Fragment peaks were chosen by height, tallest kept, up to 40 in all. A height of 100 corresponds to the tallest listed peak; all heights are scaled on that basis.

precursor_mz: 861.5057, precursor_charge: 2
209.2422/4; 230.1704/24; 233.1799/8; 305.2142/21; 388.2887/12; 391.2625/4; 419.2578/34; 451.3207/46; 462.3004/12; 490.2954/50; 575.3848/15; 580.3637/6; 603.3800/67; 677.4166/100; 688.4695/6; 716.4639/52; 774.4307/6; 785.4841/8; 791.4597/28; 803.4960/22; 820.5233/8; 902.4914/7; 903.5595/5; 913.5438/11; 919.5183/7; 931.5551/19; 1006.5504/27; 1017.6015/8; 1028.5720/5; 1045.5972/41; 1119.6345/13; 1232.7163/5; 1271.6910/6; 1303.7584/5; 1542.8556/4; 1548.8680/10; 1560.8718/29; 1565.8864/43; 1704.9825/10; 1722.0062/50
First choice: [TMTpro]-NALLSQNPEK[TMTpro] [secure, 99%]
PTMs: a TMTpro tag on the N-terminus and a TMTpro tag on K10
Chemical formula: C63[13C]14H130N16[15N]4O23
Calculated mass: 1720.9969 Da
Share of listed intensity explained: 82%
Bonds covered: 9 of 9
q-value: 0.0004
Protein match: 55 kDa erythrocyte membrane protein (MPP1, Q00013)
Protein's organism: Homo sapiens
Measured neutral mass: 1720.997 Da
Order not fixed by the main ion series: none
What each peak is:
y(3): 677.4166
b(3): 603.3800
b(4): 716.4639
b(2): 490.2954
parent: 1722.0062
y(1): 451.3207
b(7): 1045.5972
b(1): 419.2578
y(4): 791.4597
y(6): 1006.5504
b(5): 803.4960
cleaved tag: 305.2142
b(6): 931.5551
a(3): 575.3848
y(7): 1119.6345
a(2): 462.3004
b(6)-H2O: 913.5438
b(5)-H2O: 785.4841
a(7): 1017.6015
y(5): 919.5183
y(5)-NH3: 902.4914
b(9): 1271.6910
a(4): 688.4695
y(4)-NH3: 774.4307
y(2): 580.3637
b(7)-NH3: 1028.5720
y(8): 1232.7163
y(9): 1303.7584
a(6): 903.5595
a(1): 391.2625

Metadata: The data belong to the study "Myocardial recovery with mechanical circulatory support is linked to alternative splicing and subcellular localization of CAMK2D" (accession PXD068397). The sample is from Homo sapiens. Proteolytic enzyme: trypsin. Measured on Q Exactive HF-X. Fragment peaks have been charge-reduced to 1+ wherever their charge could be determined.